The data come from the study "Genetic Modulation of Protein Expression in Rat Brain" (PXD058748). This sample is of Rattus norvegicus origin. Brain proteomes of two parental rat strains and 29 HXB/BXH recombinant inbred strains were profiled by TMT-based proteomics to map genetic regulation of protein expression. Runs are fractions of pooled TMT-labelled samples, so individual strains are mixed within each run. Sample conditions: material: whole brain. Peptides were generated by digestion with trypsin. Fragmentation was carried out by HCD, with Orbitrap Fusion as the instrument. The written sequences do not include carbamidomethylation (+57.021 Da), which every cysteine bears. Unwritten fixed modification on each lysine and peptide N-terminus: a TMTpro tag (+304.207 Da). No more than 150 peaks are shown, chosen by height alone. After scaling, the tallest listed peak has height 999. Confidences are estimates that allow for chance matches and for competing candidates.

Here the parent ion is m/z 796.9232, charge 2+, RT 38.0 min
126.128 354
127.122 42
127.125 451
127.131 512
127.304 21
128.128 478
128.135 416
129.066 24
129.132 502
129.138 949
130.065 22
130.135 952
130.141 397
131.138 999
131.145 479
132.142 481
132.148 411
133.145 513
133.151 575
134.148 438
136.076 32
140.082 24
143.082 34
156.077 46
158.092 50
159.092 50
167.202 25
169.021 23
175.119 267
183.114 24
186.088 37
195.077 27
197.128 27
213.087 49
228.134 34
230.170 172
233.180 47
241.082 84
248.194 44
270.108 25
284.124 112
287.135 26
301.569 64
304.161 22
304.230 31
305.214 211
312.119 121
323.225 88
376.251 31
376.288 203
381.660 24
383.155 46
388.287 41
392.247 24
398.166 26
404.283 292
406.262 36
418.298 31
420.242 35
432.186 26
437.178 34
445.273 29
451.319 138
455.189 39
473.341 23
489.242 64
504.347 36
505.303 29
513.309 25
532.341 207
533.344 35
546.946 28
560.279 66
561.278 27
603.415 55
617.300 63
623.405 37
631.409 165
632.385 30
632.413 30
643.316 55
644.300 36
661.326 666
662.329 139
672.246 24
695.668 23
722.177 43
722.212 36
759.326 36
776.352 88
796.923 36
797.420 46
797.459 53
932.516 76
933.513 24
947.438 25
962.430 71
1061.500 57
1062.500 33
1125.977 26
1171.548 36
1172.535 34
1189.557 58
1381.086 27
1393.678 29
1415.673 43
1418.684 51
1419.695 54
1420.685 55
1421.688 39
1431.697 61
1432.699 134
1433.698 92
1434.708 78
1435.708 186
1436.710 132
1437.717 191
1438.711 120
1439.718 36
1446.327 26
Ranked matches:
#1 VQVWDTAGQER: secure, 99%
Modifications: only the fixed ones
Elemental formula: C63[13C]7H110N18[15N]2O22
Theoretical neutral mass: 1591.8279 Da
Error: +2.5 ppm
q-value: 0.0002
Taxon: Rattus norvegicus
Fragment matches:
m/z 175.119: y1 +R
m/z 304.161: y2 +E
m/z 489.242: y4 +GQ
m/z 560.279: y5 +A
m/z 661.326: y6 +T
m/z 776.352: y7 +D
m/z 962.430: y8 +W
m/z 1061.500: y9 +V
m/z 1189.557: y10 +Q
m/z 404.283: b1 +V
m/z 532.341: b2 +Q
m/z 631.409: b3 +V
m/z 932.516: b5 +WD
m/z 158.092: y1-NH3
m/z 287.135: y2-NH3
m/z 643.316: y6-H2O
m/z 644.300: y6-NH3
m/z 759.326: y7-NH3
m/z 1171.548: y10-H2O
m/z 1172.535: y10-NH3
m/z 376.288: a1
m/z 504.347: a2
m/z 603.415: a3
m/z 796.923: p²⁺
m/z 129.066: AG internal
m/z 186.088: GQ internal
m/z 228.134: QV internal
m/z 159.092: imm. W
m/z 305.214: cleaved tag
m/z 126.128: reporter ion
m/z 127.122: reporter ion
m/z 127.125: reporter ion
m/z 127.131: reporter ion
m/z 128.128: reporter ion
m/z 128.135: reporter ion
m/z 129.132: reporter ion
m/z 129.138: reporter ion
m/z 130.135: reporter ion
m/z 130.141: reporter ion
m/z 131.138: reporter ion
m/z 131.145: reporter ion
m/z 132.142: reporter ion
m/z 132.148: reporter ion
m/z 133.145: reporter ion
m/z 133.151: reporter ion
m/z 134.148: reporter ion
m/z 533.344: b2 isotope
m/z 561.278: y5 isotope
m/z 632.413: b3 isotope
m/z 662.329: y6 isotope
m/z 797.420: p²⁺ isotope
m/z 933.513: b5 isotope
m/z 1062.500: y9 isotope